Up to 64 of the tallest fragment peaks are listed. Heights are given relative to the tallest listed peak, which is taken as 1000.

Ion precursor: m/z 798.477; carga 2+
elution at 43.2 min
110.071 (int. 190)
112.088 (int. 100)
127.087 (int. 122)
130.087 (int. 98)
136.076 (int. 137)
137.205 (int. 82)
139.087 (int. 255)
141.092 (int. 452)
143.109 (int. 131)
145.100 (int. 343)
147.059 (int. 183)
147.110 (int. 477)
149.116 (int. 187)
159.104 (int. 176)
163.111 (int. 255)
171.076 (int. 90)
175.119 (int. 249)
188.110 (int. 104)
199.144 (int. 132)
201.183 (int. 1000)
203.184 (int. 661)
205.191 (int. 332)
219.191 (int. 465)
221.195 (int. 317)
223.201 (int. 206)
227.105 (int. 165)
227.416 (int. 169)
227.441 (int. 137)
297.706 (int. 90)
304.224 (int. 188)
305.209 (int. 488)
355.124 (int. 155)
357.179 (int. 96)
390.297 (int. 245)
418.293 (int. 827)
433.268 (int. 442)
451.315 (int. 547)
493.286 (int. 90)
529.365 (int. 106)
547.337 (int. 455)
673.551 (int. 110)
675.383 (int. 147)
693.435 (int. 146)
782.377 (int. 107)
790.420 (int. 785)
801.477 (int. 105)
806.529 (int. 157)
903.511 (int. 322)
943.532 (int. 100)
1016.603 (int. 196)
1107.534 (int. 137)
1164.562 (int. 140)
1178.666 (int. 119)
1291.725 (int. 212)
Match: [+304.2054]-IEQDLLEK[+304.2054]
P(correct): 99%
Modified residues: an iTRAQ 8-plex tag on the N-terminus and an iTRAQ 8-plex tag on K8
Theoretical neutral mass: 1594.9391 Da
Backbone bonds with an ion: 6 of 7
Residues whose order the peaks leave open: Q3-D4
Fragment matches: 451.32 (y1), 693.44 (y3), 806.53 (y4), 1178.67 (y7), 418.29 (b1), 547.34 (b2), 790.42 (b4), 903.51 (b5), 1016.60 (b6), 390.30 (a1), 305.21 (intact tag)

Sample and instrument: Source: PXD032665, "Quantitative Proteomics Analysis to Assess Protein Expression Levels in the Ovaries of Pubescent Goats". Source species: Capra hircus. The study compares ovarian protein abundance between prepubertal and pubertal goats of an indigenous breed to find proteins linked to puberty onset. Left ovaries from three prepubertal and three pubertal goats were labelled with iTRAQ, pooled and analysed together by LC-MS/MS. Experimental condition: strain: Anhui white goat; material: ovary; itraq mix: prepubertal and pubertal ovaries. Protease: trypsin. MS instrument: Q Exactive HF.